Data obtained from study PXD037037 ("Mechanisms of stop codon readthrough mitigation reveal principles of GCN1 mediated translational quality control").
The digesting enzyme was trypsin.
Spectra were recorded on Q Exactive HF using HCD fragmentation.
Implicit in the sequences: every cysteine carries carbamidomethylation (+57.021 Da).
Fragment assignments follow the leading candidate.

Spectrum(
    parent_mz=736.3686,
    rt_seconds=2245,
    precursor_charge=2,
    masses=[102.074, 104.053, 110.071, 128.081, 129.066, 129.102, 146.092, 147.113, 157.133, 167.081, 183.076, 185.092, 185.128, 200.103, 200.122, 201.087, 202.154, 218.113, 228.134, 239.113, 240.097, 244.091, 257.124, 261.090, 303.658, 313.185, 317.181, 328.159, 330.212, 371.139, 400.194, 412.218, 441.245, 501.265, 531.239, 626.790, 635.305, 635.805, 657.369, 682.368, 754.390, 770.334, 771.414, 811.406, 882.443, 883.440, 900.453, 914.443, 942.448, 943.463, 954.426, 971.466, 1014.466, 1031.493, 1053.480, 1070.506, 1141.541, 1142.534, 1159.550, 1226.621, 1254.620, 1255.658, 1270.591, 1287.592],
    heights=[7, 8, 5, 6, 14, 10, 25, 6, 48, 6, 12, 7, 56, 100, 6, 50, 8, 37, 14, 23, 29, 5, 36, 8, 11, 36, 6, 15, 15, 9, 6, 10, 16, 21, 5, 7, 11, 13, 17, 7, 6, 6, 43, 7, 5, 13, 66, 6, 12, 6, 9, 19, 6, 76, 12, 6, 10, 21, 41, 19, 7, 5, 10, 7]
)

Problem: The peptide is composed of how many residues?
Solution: Length: 13 residues.

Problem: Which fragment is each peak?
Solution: imm(M) = 104.053 | a2 = 157.133 | int PS-H2O = 167.081 | int PS = 185.092 | b2 = 185.128 | y2-H2O = 200.103 | y2-NH3 = 201.087 | y2 = 218.113 | int VQ = 228.134 | int EN = 244.091 | int QQ = 257.124 | int ME = 261.090 | b3 = 313.185 | y3 = 317.181 | int AQQ = 328.159 | int ENR = 400.194 | int PSVQ = 412.218 | b4 = 441.245 | y5 = 501.265 | y11-H2O 2+ = 635.305 | y11-H2O 2+ isotope = 635.805 | y6 = 657.369 | y7-NH3 = 754.390 | y7 = 771.414 | y8-H2O = 882.443 | y8 = 900.453 | b8 = 971.466 | y9-NH3 = 1014.466 | y9 = 1031.493 | y10-H2O = 1141.541 | y10-NH3 = 1142.534 | y10 = 1159.550 | a11 = 1226.621 | b11 = 1254.620 | y11-NH3 = 1270.591

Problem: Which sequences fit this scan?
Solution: LAQQMENRPSVQA, probability 99%

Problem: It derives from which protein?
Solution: Chromatin target of PRMT1 protein (CHTOP, Q9Y3Y2, Homo sapiens), residues 55 to 67.

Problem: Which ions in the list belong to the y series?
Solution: y2, y3, y5, y6, y7, y8, y9 and y10.

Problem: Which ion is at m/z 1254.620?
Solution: m/z: 1254.620 | Ion: b11 | Description: the first 11 residues (LAQQMENRPSV), charge 1+